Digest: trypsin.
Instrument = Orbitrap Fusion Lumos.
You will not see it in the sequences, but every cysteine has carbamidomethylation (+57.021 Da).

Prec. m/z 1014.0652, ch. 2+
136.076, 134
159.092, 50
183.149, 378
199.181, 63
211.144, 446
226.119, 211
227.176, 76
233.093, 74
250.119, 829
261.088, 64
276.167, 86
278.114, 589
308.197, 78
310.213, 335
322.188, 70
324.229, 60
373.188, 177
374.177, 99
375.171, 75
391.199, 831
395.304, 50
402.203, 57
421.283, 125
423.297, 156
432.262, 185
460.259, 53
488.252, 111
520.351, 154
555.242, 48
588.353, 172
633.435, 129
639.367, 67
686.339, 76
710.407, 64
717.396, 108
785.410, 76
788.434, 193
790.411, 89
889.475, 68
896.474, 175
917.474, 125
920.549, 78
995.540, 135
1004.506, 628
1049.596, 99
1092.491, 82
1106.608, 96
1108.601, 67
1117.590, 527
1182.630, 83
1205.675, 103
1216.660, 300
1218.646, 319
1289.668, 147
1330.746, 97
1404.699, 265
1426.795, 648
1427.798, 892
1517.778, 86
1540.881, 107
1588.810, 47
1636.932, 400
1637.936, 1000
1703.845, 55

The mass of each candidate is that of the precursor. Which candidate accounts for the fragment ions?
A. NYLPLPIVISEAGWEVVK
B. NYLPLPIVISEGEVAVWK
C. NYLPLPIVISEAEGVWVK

C, peptide NYLPLPIVISEAEGVWVK. Compare the matched b and y ions: 11 for A, 11 for B and 13 for C.

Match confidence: confident, 99%
Fragment matches:
- y(3), 432.262
- y(5), 588.353
- y(6), 717.396
- y(7), 788.434
- y(8), 917.474
- y(9), 1004.506
- y(10), 1117.590
- y(11), 1216.660
- y(13), 1426.795
- y(15), 1636.932
- b(2), 278.114
- b(3), 391.199
- b(4), 488.252
- b(2)-NH3, 261.088
- b(3)-H2O, 373.188
- a(2), 250.119
- a(4), 460.259
- int. LP-CO, 183.149
- int. LP, 211.144
- int. PLP, 308.197
- int. PIV, 310.213
- int. LPL, 324.229
- int. LPLP, 421.283
- int. LPIV, 423.297
- int. PLPIV, 520.351
- int. PLPIVI, 633.435
- immonium Y, 136.076
- immonium W, 159.092
- y(13) M+1, 1427.798